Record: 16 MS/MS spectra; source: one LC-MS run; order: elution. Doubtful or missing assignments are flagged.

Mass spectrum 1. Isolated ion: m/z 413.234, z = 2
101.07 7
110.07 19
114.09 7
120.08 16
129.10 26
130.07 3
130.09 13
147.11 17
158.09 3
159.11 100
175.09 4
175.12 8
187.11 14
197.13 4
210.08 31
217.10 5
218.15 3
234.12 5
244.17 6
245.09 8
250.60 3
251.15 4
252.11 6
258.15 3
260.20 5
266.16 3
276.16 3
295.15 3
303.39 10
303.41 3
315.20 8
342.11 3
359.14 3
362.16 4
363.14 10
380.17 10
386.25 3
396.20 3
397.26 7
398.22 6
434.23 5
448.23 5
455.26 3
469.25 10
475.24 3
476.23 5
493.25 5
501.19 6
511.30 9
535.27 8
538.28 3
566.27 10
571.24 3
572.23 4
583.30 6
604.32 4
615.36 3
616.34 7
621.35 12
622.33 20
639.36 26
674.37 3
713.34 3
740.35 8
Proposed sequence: SVQNHIK - high, 90%
Elemental formula: C35H60N12O11 | Calculated mass: 824.4505 Da | Intensity explained: 53%
Fragment assignments:
101.07 imm Q
110.07 imm H
129.10 y_1-H2O+
130.09 y_1-NH3+
147.11 y_1+
159.11 a_2+
187.11 b_2+
251.15 int. HI
252.11 int. NH
260.20 y_2+
380.17 int. QNH
397.26 y_3+
493.25 int. QNHI
511.30 y_4+
538.28 a_5+
566.27 b_5+
622.33 y_5-NH3+
639.36 y_5+

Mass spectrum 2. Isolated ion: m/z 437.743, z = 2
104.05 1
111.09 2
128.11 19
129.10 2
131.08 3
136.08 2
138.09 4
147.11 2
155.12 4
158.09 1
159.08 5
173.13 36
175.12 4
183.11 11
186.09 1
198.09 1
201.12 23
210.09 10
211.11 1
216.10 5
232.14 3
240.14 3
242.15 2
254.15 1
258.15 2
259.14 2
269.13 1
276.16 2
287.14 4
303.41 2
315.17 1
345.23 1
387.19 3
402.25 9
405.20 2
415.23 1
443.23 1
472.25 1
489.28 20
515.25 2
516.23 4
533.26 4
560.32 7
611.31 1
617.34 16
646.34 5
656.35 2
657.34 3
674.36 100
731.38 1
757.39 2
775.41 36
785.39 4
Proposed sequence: LSGGEKQR - low, 60%
Fragment assignments:
158.09 y_1-NH3+
173.13 a_2+
175.12 y_1+
183.11 b_2-H2O+
201.12 b_2+
240.14 b_3-H2O+
258.15 b_3+
315.17 b_4+
443.23 int. GEKQ
560.32 y_4+
617.34 y_5+
656.35 y_6-H2O+
657.34 y_6-NH3+
674.36 y_6+

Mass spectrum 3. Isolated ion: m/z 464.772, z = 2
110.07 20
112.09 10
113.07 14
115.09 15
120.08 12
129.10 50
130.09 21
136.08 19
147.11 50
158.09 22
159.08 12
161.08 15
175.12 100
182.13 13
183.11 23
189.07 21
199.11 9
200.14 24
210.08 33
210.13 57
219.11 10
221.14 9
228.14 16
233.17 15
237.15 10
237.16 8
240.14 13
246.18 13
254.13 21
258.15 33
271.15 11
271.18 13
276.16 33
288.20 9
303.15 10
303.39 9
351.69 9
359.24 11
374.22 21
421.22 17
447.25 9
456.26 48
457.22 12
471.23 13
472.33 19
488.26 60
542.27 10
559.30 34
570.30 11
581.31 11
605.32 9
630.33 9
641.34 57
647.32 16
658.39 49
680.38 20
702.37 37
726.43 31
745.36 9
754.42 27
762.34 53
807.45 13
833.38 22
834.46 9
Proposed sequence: unknown
Part of the spectrum fits: YRTPEDAANAQR, charge 3, m/z 464.56; its peaks: y_1+ 175.12, y_3+ 374.22, b_3+ 421.22, y_4+ 488.26, y_5+ 559.30, y_6+ 630.33, b_5+ 647.32, y_7+ 745.36, b_6+ 762.34, b_7+ 833.38

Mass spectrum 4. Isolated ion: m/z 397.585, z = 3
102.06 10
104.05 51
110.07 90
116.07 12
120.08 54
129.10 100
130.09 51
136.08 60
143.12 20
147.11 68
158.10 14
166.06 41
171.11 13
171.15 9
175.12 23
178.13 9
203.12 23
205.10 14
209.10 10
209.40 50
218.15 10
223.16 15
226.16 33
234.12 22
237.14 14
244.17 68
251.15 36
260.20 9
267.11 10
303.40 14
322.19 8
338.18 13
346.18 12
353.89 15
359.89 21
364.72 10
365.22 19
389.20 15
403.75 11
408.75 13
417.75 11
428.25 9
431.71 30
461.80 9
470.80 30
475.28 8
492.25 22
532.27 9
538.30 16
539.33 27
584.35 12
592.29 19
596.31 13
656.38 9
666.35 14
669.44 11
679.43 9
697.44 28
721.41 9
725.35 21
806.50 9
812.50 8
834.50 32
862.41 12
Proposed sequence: IHAIRDKLPK - high, 95%
Elemental formula: C54H95N17O13 | Calculated mass: 1189.7295 Da | Intensity explained: 42% | Taxon: Drosophila melanogaster
Fragment assignments:
110.07 imm H
129.10 y_1-H2O+
130.09 y_1-NH3+
147.11 y_1+
223.16 a_2+
226.16 y_2-H2O+
244.17 y_2+
251.15 b_2+
322.19 b_3+
359.89 y_9+++
408.75 b_7-H2O++
417.75 b_7++
461.80 y_8-H2O++
470.80 y_8++
539.33 y_9++
806.50 a_7+
834.50 b_7+

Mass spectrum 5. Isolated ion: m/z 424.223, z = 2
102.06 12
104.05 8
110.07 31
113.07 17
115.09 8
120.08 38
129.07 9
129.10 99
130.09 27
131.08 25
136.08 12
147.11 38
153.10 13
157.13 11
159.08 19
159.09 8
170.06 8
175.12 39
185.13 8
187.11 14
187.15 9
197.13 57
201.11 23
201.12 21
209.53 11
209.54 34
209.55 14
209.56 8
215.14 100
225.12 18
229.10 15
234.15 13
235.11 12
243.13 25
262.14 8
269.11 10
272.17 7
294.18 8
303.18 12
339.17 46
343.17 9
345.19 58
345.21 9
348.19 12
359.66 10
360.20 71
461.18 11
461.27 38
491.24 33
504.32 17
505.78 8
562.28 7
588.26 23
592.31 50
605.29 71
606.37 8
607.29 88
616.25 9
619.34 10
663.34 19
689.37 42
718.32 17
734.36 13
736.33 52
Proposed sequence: GTPMLNSK - high, 95%
Elemental formula: C35H62N10O12S | Calculated mass: 846.4269 Da | Intensity explained: 27%
Fragment assignments:
104.05 imm M
129.10 y_1-H2O+
130.09 y_1-NH3+
131.08 a_2+
147.11 y_1+
159.08 b_2+
234.15 y_2+
345.19 y_6++
348.19 y_3+
461.27 y_4+
592.31 y_5+
689.37 y_6+

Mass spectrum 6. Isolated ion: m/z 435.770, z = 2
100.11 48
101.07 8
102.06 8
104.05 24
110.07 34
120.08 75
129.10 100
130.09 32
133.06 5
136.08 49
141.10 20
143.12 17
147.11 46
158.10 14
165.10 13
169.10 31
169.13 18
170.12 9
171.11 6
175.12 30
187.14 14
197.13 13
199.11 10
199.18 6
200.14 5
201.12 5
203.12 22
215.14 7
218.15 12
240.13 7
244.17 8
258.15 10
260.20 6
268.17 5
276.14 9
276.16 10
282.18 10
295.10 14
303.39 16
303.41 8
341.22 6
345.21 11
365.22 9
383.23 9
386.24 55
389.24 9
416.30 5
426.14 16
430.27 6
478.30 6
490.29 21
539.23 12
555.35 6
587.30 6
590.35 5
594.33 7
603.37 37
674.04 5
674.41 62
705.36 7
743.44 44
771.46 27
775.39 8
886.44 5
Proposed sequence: VPAITIEK - very high, 98%
Elemental formula: C40H71N9O12 | Calculated mass: 869.5222 Da | Intensity explained: 40% | Taxon: Drosophila melanogaster
Fragment assignments:
102.06 imm E
129.10 y_1-H2O+
130.09 y_1-NH3+
147.11 y_1+
169.13 a_2+
197.13 b_2+
258.15 y_2-H2O+
268.17 b_3+
276.16 y_2+
282.18 int. PAI
383.23 int. PAIT
386.24 y_7++
389.24 y_3+
490.29 y_4+
603.37 y_5+
674.41 y_6+
771.46 y_7+

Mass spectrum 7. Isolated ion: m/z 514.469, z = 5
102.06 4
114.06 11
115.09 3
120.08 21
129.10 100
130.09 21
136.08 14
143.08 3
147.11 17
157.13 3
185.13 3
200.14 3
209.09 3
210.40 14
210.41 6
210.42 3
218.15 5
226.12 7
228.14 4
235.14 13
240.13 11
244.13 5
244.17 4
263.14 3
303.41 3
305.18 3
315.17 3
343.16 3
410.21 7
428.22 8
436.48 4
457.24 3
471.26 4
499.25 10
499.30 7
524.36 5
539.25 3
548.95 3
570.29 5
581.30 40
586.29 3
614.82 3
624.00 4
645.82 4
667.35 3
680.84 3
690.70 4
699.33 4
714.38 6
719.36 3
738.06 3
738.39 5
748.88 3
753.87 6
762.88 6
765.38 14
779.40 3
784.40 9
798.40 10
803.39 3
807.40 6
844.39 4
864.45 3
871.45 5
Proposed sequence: (+42.01)-ADKAAAEKPAGRPMRYPYTFSAK - very high, 99%
Elemental formula: C115H178N32O33S | Calculated mass: 2567.2955 Da | Intensity explained: 65% | Taxon: Drosophila melanogaster
Fragment assignments:
102.06 imm E
114.06 b_1+
120.08 imm F
129.10 y_1-H2O+
130.09 y_1-NH3+
136.08 imm Y
147.11 y_1+
200.14 y_2-H2O+
218.15 y_2+
226.12 int. PAG
305.18 y_3+
315.17 int. DKA
343.16 int. AAAE
410.21 b_4-H2O+
428.22 b_4+
471.26 a_5+
499.25 b_5+
548.95 y_14+++
570.29 b_6+
581.30 y_15+++
624.00 y_16+++
680.84 y_11++
690.70 y_18+++
699.33 b_7+
714.38 y_19+++
738.06 y_20+++
738.39 y_20+++ 13C
784.40 b_21+++
871.45 y_15++

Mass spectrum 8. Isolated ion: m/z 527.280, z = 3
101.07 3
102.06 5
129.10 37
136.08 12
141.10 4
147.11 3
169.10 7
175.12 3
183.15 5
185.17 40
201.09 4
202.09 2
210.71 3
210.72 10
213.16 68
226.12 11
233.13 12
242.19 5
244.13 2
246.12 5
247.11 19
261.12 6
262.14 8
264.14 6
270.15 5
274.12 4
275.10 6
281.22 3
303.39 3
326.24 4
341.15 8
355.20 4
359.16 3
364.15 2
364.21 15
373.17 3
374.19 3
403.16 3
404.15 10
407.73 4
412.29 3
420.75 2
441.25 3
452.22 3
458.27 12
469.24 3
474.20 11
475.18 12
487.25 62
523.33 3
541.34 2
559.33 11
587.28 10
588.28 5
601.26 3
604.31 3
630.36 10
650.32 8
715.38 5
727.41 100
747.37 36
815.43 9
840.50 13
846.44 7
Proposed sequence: no peptide assigned

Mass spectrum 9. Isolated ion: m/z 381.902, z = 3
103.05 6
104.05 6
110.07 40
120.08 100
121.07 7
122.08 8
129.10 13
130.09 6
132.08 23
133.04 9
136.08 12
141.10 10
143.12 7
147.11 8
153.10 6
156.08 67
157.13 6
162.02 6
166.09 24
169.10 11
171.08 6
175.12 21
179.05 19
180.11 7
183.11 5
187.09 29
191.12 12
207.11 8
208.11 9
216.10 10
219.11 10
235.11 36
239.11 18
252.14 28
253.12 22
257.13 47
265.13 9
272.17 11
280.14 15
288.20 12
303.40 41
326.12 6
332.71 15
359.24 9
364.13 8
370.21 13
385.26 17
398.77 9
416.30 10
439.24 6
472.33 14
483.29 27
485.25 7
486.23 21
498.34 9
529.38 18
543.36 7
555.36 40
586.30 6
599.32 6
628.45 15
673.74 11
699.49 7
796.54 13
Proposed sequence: FAEPAVLLRK - very high, 98%
Elemental formula: C54H90N14O13 | Calculated mass: 1142.6812 Da | Intensity explained: 21% | Taxon: Drosophila melanogaster
Fragment assignments:
120.08 imm F
129.10 y_1-H2O+
130.09 y_1-NH3+
147.11 y_1+
191.12 a_2+
219.11 b_2+
398.77 y_7++
416.30 y_3+
529.38 y_4+
628.45 y_5+
699.49 y_6+
796.54 y_7+

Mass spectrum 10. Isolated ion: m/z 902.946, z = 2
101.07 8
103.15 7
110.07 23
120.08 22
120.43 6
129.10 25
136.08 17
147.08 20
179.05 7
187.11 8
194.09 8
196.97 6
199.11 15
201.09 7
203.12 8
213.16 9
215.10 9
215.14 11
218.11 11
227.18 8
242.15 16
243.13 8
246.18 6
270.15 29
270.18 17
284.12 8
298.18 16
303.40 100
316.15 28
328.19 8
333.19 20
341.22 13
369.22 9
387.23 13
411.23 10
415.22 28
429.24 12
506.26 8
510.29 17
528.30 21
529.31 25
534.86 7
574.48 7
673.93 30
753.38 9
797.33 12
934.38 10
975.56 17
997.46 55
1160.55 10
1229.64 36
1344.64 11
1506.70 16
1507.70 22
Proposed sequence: unidentified

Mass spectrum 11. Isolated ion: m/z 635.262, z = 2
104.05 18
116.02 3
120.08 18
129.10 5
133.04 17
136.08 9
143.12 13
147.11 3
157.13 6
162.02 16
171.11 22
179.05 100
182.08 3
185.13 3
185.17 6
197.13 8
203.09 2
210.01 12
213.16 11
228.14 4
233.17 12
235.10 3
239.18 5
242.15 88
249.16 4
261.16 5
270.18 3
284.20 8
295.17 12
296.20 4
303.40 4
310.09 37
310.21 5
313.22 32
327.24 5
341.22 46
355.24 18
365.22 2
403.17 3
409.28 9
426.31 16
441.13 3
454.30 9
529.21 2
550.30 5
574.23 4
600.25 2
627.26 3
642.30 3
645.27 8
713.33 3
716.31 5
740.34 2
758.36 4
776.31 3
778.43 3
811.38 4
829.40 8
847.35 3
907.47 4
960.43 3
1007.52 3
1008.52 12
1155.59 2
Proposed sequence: unknown

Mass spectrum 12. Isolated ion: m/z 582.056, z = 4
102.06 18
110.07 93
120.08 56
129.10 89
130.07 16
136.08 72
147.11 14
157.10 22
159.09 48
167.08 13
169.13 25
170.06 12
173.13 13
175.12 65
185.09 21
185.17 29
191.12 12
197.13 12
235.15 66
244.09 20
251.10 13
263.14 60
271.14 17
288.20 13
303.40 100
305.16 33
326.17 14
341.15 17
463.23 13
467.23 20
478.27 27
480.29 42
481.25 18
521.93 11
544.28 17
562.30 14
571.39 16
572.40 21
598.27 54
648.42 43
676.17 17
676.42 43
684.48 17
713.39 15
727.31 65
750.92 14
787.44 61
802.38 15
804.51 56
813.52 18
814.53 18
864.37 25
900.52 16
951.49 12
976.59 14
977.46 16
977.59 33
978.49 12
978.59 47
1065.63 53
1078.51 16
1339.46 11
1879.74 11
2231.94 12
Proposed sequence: (-17.03)-QIVRPVKWEQTLHEMYER - very high, 99%
Elemental formula: C105H161N29O29S | Calculated mass: 2324.1736 Da | Intensity explained: 36% | Taxon: Drosophila melanogaster
Fragment assignments:
102.06 imm E
110.07 imm H
136.08 imm Y
159.09 imm W
175.12 y_1+
197.13 a_2+
467.23 y_3+
480.29 b_4+
598.27 y_4+
648.42 a_6+
676.42 b_6+
727.31 y_5+
804.51 b_7+
864.37 y_6+
977.46 y_7+
1078.51 y_8+

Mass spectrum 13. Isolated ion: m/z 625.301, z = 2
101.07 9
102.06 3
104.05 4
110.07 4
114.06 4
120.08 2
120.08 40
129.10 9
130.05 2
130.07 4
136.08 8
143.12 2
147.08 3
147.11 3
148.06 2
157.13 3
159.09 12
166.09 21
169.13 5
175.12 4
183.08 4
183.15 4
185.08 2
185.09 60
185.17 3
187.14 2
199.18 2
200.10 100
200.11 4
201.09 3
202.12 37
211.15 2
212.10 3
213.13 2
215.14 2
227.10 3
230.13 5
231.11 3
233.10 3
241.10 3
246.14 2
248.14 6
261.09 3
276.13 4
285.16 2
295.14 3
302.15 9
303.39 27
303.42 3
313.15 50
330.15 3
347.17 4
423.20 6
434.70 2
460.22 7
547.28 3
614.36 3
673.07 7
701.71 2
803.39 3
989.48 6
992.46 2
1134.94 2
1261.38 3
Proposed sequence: no peptide assigned

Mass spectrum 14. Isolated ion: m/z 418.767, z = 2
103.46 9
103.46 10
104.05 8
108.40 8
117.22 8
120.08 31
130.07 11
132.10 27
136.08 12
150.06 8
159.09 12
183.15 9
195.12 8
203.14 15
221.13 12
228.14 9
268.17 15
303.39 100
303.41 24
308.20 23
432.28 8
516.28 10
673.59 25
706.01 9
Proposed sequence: unidentified

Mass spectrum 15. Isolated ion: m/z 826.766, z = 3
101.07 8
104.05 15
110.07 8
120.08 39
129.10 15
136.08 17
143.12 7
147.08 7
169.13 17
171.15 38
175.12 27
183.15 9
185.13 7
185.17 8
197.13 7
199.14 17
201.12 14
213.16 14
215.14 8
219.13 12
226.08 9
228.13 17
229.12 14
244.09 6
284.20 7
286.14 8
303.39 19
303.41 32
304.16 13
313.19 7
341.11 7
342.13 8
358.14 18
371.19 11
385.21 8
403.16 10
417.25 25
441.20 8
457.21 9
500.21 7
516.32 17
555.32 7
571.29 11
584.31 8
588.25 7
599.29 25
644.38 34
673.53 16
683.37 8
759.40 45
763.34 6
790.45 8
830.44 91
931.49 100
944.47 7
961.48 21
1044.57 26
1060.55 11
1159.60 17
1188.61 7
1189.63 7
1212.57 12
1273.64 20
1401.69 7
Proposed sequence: unknown

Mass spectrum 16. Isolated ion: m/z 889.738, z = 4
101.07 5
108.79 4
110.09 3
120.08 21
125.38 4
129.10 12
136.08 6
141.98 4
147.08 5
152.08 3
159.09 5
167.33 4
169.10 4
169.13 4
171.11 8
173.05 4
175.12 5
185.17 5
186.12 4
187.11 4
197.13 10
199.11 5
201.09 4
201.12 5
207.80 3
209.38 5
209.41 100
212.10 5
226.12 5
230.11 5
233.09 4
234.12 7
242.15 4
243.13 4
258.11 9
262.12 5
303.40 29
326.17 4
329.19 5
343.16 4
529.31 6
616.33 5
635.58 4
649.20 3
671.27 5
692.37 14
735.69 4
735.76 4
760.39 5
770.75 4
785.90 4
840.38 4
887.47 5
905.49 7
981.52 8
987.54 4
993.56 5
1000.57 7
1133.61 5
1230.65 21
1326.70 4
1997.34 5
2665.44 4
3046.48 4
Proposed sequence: not identified

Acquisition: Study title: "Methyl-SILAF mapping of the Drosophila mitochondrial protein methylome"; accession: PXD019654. Taxonomy: Drosophila melanogaster. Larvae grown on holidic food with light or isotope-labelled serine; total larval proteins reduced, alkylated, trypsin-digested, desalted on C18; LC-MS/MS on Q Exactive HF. Digestion of the proteins employed trypsin. Which fragmentation method? HCD.